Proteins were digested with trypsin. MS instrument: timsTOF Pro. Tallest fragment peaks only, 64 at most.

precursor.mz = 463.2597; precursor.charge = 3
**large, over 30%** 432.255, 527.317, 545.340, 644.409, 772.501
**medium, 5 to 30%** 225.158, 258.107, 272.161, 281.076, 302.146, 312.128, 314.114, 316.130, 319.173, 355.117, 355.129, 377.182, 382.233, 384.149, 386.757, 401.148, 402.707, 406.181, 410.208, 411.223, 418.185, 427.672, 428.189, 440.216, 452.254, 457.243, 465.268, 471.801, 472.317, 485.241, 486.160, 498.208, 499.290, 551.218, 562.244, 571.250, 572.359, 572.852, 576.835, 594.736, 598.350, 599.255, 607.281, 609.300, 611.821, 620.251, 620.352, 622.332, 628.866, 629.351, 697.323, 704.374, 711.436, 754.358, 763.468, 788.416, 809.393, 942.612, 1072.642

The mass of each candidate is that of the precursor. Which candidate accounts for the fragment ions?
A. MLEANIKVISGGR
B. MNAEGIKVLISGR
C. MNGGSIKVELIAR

Answer: B
How many b and y ions match? 1 for A, 9 for B and 2 for C.

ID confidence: almost certain, 99%
Annotation: 644.409 y6 | 545.340 y5 | 772.501 y7 | 527.317 y10-H2O++ | 432.255 y4 | 319.173 y3 | 386.757 y7++ | 620.352 y12-NH3++ | 258.107 int AEG | 942.612 y9 | 486.160 b5-NH3 | 628.866 y12++ | 471.801 y9++ | 599.255 b6-NH3 | 302.146 y3-NH3